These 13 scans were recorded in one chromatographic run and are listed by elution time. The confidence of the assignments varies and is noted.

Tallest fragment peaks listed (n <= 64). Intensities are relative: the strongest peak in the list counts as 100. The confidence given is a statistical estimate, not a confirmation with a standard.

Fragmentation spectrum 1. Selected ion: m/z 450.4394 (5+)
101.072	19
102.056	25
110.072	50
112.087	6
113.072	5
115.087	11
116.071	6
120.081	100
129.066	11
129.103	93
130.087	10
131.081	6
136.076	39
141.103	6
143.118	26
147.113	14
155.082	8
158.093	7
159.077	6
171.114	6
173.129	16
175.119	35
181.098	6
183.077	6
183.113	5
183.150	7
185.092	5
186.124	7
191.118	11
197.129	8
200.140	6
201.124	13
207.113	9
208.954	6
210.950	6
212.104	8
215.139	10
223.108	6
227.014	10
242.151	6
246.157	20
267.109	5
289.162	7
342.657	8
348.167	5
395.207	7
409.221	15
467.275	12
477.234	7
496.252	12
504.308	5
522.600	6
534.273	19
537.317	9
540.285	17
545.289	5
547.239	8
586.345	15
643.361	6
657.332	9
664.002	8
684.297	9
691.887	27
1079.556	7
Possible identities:
- AGIQTEEHPNPGKRYPGIQR, highly likely
Interpreted peaks:
| m/z | ion |
|---|---|
| 175.119 | y1 |
| 586.345 | y10^2+ |
| 643.361 | y11^2+ |
| 691.887 | y12^2+ |
| 129.066 | b2 |
| 242.151 | b3 |
| 158.093 | y1-17 |
| 101.072 | a2 |
| 102.056 | E immonium |
| 110.072 | H immonium |
| 112.087 | R-17 immonium |
| 136.076 | Y immonium |

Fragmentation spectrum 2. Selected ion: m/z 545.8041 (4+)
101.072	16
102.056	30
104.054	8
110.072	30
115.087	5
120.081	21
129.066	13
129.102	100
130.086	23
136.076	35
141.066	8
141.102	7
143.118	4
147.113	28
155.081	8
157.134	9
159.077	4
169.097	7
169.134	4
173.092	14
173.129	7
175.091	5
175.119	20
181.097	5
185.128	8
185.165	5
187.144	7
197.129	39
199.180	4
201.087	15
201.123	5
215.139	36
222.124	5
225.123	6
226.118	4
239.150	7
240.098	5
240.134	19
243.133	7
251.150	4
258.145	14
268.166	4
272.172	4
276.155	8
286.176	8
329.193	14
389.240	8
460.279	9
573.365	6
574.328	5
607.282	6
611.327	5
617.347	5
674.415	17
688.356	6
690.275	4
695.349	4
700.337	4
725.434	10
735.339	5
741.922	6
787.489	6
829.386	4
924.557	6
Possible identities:
- ELAEQKATEKQHITLALEK, almost certain
Interpreted peaks:
| m/z | ion |
|---|---|
| 147.113 | y1 |
| 276.155 | y2 |
| 389.240 | y3 |
| 460.279 | y4 |
| 573.365 | y5 |
| 674.415 | y6 |
| 787.489 | y7 |
| 924.557 | y8 |
| 243.133 | b2 |
| 129.102 | y1-18 |
| 130.086 | y1-17 |
| 258.145 | y2-18 |
| 329.193 | y6-17^2+ |
| 225.123 | b2-18 |
| 688.356 | b12-18^2+ |
| 102.056 | a1 |
| 215.139 | a2 |
| 286.176 | a3 |
| 101.072 | Q immonium |
| 110.072 | H immonium |

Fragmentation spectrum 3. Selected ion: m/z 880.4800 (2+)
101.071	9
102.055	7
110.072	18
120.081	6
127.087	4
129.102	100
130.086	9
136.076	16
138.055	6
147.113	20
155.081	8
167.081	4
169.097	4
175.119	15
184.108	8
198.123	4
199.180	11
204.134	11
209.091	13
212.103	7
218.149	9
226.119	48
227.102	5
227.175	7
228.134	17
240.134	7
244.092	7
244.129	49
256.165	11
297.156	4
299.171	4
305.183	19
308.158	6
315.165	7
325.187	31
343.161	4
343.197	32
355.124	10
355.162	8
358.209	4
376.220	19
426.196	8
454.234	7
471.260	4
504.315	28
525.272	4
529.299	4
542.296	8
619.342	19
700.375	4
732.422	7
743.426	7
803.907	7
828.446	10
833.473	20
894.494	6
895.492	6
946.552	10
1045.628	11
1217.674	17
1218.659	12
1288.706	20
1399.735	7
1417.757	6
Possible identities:
- DKVQAGDVITIDKATGK isolated at M+1, more likely than not
- DKVQ[+0.9840]AGDVITIDKATGK, less likely
Interpreted peaks for the leading candidate:
| m/z | ion |
|---|---|
| 147.113 | y1 |
| 204.134 | y2 |
| 305.183 | y3 |
| 376.220 | y4 |
| 504.315 | y5 |
| 619.342 | y6 |
| 732.422 | y7 |
| 833.473 | y8 |
| 946.552 | y9 |
| 1045.628 | y10 |
| 1217.674 | y12 |
| 1288.706 | y13 |
| 244.129 | b2 |
| 343.197 | b3 |
| 471.260 | b4 |
| 542.296 | b5 |
| 129.102 | y1-18 |
| 130.086 | y1-17 |
| 358.209 | y4-18 |
| 1399.735 | y14-17 |
| 700.375 | y14-17^2+ |
| 226.119 | b2-18 |
| 227.102 | b2-17 |
| 325.187 | b3-18 |
| 454.234 | b4-17 |
| 525.272 | b5-17 |
| 228.134 | VQ internal |
| 244.092 | AGD internal |
| 299.171 | VQA internal |
| 315.165 | DKA internal |
| 343.161 | AGDV internal |
| 101.071 | Q immonium |

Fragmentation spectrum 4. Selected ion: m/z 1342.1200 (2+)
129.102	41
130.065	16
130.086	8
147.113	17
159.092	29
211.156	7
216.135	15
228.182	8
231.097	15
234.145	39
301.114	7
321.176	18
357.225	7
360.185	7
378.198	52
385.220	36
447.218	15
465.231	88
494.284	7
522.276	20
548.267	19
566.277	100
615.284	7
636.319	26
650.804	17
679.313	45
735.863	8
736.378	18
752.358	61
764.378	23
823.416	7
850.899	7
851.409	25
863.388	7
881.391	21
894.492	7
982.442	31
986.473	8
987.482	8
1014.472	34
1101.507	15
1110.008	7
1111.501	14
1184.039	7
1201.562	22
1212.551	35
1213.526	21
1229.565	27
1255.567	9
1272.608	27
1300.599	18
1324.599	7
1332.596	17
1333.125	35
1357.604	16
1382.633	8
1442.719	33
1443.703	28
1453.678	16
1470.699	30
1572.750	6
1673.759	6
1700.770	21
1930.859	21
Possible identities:
- RVEHNQSYSQAGITETEWTSGSSK isolated at M+1, highly likely
Interpreted peaks:
| m/z | ion |
|---|---|
| 147.113 | y1 |
| 234.145 | y2 |
| 321.176 | y3 |
| 378.198 | y4 |
| 465.231 | y5 |
| 566.277 | y6 |
| 752.358 | y7 |
| 881.391 | y8 |
| 982.442 | y9 |
| 1111.501 | y10 |
| 1212.551 | y11 |
| 1382.633 | y13 |
| 1453.678 | y14 |
| 385.220 | b3 |
| 522.276 | b4 |
| 636.319 | b5 |
| 764.378 | b6 |
| 851.409 | b7 |
| 1014.472 | b8 |
| 1101.507 | b9 |
| 1229.565 | b10 |
| 1300.599 | b11 |
| 1357.604 | b12 |
| 679.313 | b12^2+ |
| 1470.699 | b13 |
| 735.863 | b13^2+ |
| 1700.770 | b15 |
| 850.899 | b15^2+ |
| 1930.859 | b17 |
| 129.102 | y1-18 |
| 130.086 | y1-17 |
| 216.135 | y2-18 |
| 360.185 | y4-18 |
| 447.218 | y5-18 |
| 548.267 | y6-18 |
| 863.388 | y8-18 |
| 228.182 | a2 |
| 357.225 | a3 |
| 494.284 | a4 |
| 736.378 | a6 |
| 823.416 | a7 |
| 986.473 | a8 |
| 1201.562 | a10 |
| 1272.608 | a11 |
| 1332.596 | precursor-18^2+ |
| 1333.125 | precursor-17^2+ |
| 231.097 | TE internal |
| 159.092 | W immonium |
| 987.482 | a8 iso1 |

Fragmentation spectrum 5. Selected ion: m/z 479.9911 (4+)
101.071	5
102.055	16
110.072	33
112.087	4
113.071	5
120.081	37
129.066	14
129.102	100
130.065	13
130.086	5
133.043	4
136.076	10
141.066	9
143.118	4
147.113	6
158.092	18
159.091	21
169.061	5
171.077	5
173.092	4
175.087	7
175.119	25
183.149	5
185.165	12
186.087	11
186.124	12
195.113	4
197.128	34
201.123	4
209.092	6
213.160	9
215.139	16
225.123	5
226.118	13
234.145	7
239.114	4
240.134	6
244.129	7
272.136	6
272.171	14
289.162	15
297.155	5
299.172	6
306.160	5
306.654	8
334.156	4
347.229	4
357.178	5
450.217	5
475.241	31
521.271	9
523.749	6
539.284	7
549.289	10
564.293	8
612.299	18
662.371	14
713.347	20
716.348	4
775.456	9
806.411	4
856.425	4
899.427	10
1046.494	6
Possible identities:
- EIDKAEGKFWTHWNR, almost certain
Interpreted peaks:
| m/z | ion |
|---|---|
| 175.119 | y1 |
| 289.162 | y2 |
| 475.241 | y3 |
| 612.299 | y4 |
| 306.654 | y4^2+ |
| 713.347 | y5 |
| 357.178 | y5^2+ |
| 899.427 | y6 |
| 450.217 | y6^2+ |
| 1046.494 | y7 |
| 523.749 | y7^2+ |
| 716.348 | y11^2+ |
| 158.092 | y1-17 |
| 272.136 | y2-17 |
| 225.123 | b2-18 |
| 539.284 | b5-18 |
| 102.055 | a1 |
| 215.139 | a2 |
| 186.124 | GK internal |
| 239.114 | TH internal |
| 244.129 | DK internal |
| 306.160 | FW-28 internal |
| 334.156 | FW internal |
| 110.072 | H immonium |
| 112.087 | R-17 immonium |
| 120.081 | F immonium |
| 159.091 | W immonium |

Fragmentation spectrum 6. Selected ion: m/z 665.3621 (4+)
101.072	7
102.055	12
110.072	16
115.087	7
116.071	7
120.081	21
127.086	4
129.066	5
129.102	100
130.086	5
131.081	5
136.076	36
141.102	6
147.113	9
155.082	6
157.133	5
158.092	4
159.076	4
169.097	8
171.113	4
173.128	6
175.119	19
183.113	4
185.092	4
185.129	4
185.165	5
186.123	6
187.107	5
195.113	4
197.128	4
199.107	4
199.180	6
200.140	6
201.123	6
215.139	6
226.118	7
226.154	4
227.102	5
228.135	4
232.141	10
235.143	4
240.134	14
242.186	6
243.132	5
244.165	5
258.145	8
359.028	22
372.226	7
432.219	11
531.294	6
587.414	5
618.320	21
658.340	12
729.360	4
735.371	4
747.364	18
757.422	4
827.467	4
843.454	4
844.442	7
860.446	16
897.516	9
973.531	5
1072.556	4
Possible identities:
- KESAKEKQLKEEEKILESVAEGR, highly likely
Interpreted peaks:
| m/z | ion |
|---|---|
| 175.119 | y1 |
| 232.141 | y2 |
| 432.219 | y4 |
| 531.294 | y5 |
| 618.320 | y6 |
| 747.364 | y7 |
| 860.446 | y8 |
| 973.531 | y9 |
| 258.145 | b2 |
| 843.454 | b14^2+ |
| 158.092 | y1-17 |
| 240.134 | b2-18 |
| 101.072 | Q immonium |
| 102.055 | E immonium |

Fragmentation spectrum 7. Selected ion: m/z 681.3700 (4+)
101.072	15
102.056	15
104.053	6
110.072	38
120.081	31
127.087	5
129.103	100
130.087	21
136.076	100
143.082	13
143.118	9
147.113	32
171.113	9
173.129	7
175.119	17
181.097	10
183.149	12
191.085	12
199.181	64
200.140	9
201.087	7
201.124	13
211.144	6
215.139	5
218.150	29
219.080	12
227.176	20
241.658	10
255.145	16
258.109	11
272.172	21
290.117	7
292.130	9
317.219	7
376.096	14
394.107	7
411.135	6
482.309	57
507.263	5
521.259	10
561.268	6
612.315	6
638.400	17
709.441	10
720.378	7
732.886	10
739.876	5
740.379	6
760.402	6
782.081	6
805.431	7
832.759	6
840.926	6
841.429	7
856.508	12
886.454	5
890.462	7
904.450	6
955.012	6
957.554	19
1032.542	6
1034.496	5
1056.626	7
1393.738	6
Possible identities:
- ILSMAEGIKVTDAPTYTTRDELVAK, highly likely
Interpreted peaks:
| m/z | ion |
|---|---|
| 147.113 | y1 |
| 218.150 | y2 |
| 317.219 | y3 |
| 1393.738 | y12 |
| 732.886 | y13^2+ |
| 840.926 | y15^2+ |
| 890.462 | y16^2+ |
| 832.759 | y23^3+ |
| 227.176 | b2 |
| 129.103 | y1-18 |
| 130.087 | y1-17 |
| 200.140 | y2-18 |
| 201.124 | y2-17 |
| 199.181 | a2 |
| 258.109 | AEG internal |
| 290.117 | SMA internal |
| 102.056 | E immonium |
| 104.053 | M immonium |
| 136.076 | Y immonium |
| 841.429 | y15^2+ iso1 |

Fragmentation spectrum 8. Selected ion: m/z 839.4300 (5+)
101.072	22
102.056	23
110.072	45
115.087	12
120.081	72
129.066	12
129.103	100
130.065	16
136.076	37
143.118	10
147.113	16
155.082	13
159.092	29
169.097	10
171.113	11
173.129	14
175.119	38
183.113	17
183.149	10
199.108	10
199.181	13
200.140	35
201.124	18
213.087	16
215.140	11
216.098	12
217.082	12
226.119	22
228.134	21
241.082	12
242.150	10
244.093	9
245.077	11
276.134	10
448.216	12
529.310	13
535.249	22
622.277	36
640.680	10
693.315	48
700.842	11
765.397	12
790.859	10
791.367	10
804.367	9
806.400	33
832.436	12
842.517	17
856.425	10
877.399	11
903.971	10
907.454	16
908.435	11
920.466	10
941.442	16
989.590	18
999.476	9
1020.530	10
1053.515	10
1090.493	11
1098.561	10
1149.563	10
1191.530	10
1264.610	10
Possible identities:
- NLKLKLHSFESHKDEIFQVQWSPHNETILASSGTDR isolated at M+1, highly likely
Interpreted peaks:
| m/z | ion |
|---|---|
| 175.119 | y1 |
| 448.216 | y4 |
| 535.249 | y5 |
| 622.277 | y6 |
| 693.315 | y7 |
| 806.400 | y8 |
| 1020.530 | y10 |
| 1149.563 | y11 |
| 700.842 | y13^2+ |
| 999.476 | y18^2+ |
| 228.134 | b2 |
| 903.971 | b15^2+ |
| 640.680 | b16^3+ |
| 216.098 | y4-17^2+ |
| 877.399 | y16-17^2+ |
| 941.442 | y17-17^2+ |
| 200.140 | a2 |
| 215.140 | TI internal |
| 217.082 | ES internal |
| 244.093 | NE internal |
| 245.077 | DE internal |
| 276.134 | FQ internal |
| 101.072 | Q immonium |
| 102.056 | E immonium |
| 110.072 | H immonium |
| 120.081 | F immonium |
| 159.092 | W immonium |

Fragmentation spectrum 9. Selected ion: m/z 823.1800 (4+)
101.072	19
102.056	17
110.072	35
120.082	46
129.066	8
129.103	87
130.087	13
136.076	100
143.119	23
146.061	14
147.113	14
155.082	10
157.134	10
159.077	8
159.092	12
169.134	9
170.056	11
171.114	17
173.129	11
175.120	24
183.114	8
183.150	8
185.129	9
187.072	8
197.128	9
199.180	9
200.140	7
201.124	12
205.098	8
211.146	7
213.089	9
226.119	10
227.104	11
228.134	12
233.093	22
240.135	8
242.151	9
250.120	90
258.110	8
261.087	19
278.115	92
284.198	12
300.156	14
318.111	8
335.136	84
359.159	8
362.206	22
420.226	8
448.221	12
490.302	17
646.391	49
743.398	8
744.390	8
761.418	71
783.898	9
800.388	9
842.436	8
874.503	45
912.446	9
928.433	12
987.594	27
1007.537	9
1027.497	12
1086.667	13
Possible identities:
- NYGILADATEQVGQHKDAYQVILDGVKGGTK isolated at M+1, highly likely
Interpreted peaks:
| m/z | ion |
|---|---|
| 147.113 | y1 |
| 362.206 | y4 |
| 490.302 | y5 |
| 197.128 | y6^3+ |
| 646.391 | y7 |
| 761.418 | y8 |
| 874.503 | y9 |
| 987.594 | y10 |
| 1007.537 | y19^2+ |
| 278.115 | b2 |
| 335.136 | b3 |
| 448.221 | b4 |
| 129.103 | y1-18 |
| 130.087 | y1-17 |
| 744.390 | y8-17 |
| 261.087 | b2-17 |
| 318.111 | b3-17 |
| 250.120 | a2 |
| 420.226 | a4 |
| 143.119 | GI-28 internal |
| 157.134 | LA-28 internal |
| 159.077 | GT internal |
| 171.114 | GI internal |
| 185.129 | LA internal |
| 187.072 | AD internal |
| 200.140 | QV-28 internal |
| 228.134 | QV internal |
| 258.110 | EQ internal |
| 284.198 | GIL internal |
| 300.156 | LAD internal |
| 359.159 | TEQ internal |
| 101.072 | Q immonium |
| 102.056 | E immonium |
| 110.072 | H immonium |
| 136.076 | Y immonium |

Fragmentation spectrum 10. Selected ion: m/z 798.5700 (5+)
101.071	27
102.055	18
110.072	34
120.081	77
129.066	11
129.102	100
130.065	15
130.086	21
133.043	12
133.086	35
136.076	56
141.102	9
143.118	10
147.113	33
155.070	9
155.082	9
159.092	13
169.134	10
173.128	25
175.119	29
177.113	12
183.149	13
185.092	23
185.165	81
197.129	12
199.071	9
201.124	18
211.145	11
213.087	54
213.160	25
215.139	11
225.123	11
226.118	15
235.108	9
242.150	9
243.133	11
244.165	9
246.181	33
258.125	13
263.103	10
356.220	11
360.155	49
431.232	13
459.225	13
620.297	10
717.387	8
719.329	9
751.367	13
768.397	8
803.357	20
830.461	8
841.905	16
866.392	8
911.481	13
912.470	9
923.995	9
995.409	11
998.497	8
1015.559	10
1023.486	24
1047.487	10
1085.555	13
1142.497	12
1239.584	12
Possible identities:
- VIPDFVC[+57.0215]Q[+0.9840]GGDITKHDGTGGQSIYGDKFEDENFDVK, less likely
- VIPDFVC[+57.0215]QGGDITKHDGTGGQ[+0.9840]SIYGDKFEDENFDVK, less likely
- VIPDFVC[+57.0215]QGGDITKHDGTGGQSIYGDKFEDENFDVK isolated at M+1, less likely
Interpreted peaks for the leading candidate:
| m/z | ion |
|---|---|
| 147.113 | y1 |
| 246.181 | y2 |
| 751.367 | y6 |
| 866.392 | y7 |
| 1142.497 | y9 |
| 803.357 | y13^2+ |
| 213.160 | b2 |
| 129.102 | y1-18 |
| 130.086 | y1-17 |
| 185.165 | a2 |
| 360.155 | PDF internal |
| 459.225 | PDFV internal |
| 101.071 | Q immonium |
| 102.055 | E immonium |
| 110.072 | H immonium |
| 120.081 | F immonium |
| 133.043 | C(cam) immonium |
| 136.076 | Y immonium |

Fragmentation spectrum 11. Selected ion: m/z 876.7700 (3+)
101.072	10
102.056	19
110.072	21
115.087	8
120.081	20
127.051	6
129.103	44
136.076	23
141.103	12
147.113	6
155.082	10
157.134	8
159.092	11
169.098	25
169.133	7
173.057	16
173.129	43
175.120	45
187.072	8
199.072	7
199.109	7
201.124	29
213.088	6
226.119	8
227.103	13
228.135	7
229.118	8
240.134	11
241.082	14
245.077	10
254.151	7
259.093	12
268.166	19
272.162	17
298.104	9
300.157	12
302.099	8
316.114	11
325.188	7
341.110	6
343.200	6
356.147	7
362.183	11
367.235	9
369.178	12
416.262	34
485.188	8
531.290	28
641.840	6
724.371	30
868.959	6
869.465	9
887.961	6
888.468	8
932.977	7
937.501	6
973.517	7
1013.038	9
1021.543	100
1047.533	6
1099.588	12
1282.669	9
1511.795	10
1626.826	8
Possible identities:
- GDEEGVPAVVIDMSGLREKDDIQR, highly likely
Interpreted peaks:
| m/z | ion |
|---|---|
| 175.120 | y1 |
| 416.262 | y3 |
| 531.290 | y4 |
| 724.371 | y12^2+ |
| 887.961 | y15^2+ |
| 937.501 | y16^2+ |
| 1021.543 | y18^2+ |
| 1099.588 | y20^2+ |
| 173.057 | b2 |
| 302.099 | b3 |
| 1013.038 | y18-17^2+ |
| 254.151 | GVP internal |
| 268.166 | VPA internal |
| 298.104 | EEG-18 internal |
| 316.114 | EEG internal |
| 325.188 | GVPA internal |
| 367.235 | VPAV internal |
| 101.072 | Q immonium |
| 102.056 | E immonium |
| 888.468 | y15^2+ iso1 |

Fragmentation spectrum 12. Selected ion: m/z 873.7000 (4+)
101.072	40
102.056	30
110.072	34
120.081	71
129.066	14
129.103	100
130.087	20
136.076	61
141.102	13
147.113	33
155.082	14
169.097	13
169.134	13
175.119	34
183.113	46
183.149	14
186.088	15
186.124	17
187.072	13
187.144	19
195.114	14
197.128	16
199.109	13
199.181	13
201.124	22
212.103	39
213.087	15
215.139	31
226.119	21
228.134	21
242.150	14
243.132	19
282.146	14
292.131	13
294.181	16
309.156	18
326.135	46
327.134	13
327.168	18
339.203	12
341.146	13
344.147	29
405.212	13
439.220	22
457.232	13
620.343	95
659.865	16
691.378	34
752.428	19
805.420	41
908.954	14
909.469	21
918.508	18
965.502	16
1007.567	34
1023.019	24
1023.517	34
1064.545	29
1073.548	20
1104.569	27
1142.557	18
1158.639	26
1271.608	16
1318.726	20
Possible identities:
- KSGYAIQADEEQLRVQLDTIQGELNAPTQFK isolated at M+1, highly likely
- KSGYAIQADEEQLRVQLDTIQ[+0.9840]GELNAPTQFK, less likely
Interpreted peaks for the leading candidate:
| m/z | ion |
|---|---|
| 147.113 | y1 |
| 294.181 | y2 |
| 691.378 | y6 |
| 805.420 | y7 |
| 918.508 | y8 |
| 1104.569 | y10 |
| 620.343 | b6 |
| 965.502 | b17^2+ |
| 1023.019 | b18^2+ |
| 1073.548 | b19^2+ |
| 129.103 | y1-18 |
| 130.087 | y1-17 |
| 405.212 | y3-17 |
| 199.109 | b2-17 |
| 1064.545 | b19-18^2+ |
| 292.131 | GYA internal |
| 309.156 | PTQ-18 internal |
| 327.168 | PTQ internal |
| 101.072 | Q immonium |
| 102.056 | E immonium |
| 120.081 | F immonium |
| 136.076 | Y immonium |
| 1023.517 | b18^2+ iso1 |

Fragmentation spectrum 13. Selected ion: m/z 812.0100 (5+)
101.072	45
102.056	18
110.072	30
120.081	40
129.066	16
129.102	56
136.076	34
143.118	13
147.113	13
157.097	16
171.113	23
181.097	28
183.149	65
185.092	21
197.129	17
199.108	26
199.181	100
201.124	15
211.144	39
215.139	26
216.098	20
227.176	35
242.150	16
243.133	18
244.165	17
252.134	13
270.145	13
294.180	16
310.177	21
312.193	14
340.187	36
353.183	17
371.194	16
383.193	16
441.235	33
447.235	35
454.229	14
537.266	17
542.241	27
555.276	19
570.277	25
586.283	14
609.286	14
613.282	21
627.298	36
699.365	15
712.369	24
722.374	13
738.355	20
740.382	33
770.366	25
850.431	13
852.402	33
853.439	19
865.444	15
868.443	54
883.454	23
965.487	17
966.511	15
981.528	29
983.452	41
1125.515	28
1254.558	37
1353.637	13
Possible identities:
- IIPTLEEGLQLPSPTATSQ[+0.9840]LPLESDAVEC[+57.0215]LNYQHYK, less likely
- IIPTLEEGLQ[+0.9840]LPSPTATSQLPLESDAVEC[+57.0215]LNYQHYK, less likely
- IIPTLEEGLQLPSPTATSQLPLESDAVEC[+57.0215]LNYQHYK isolated at M+1, less likely
Interpreted peaks for the leading candidate:
| m/z | ion |
|---|---|
| 147.113 | y1 |
| 310.177 | y2 |
| 447.235 | y3 |
| 738.355 | y5 |
| 852.402 | y6 |
| 965.487 | y7 |
| 1125.515 | y8 |
| 1254.558 | y9 |
| 1353.637 | y10 |
| 983.452 | y16^2+ |
| 227.176 | b2 |
| 129.102 | y1-18 |
| 199.181 | a2 |
| 252.134 | PTA-18 internal |
| 270.145 | PTA internal |
| 294.180 | IPT-18 internal |
| 312.193 | IPT internal |
| 340.187 | Q[+0.9840]LP internal |
| 371.194 | PTAT internal |
| 383.193 | PSPT internal |
| 441.235 | PTLE internal |
| 454.229 | PSPTA internal |
| 555.276 | PSPTAT internal |
| 570.277 | PTLEE internal |
| 613.282 | PLESDA internal |
| 627.298 | PTLEEG internal |
| 101.072 | Q immonium |
| 102.056 | E immonium |
| 110.072 | H immonium |
| 136.076 | Y immonium |

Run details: Species sampled: Homo sapiens. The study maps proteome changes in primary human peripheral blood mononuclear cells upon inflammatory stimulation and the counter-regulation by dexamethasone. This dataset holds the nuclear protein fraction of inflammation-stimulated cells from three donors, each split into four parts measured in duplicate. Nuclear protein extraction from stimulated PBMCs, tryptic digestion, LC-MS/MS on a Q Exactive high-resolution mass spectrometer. Experimental condition: material: peripheral blood mononuclear cells; treatment: inflammatory stimulation; extract: nuclear proteins; method: Q Exactive LC-MS/MS. The proteins were cleaved with trypsin. The technique used to fragment the peptides was HCD.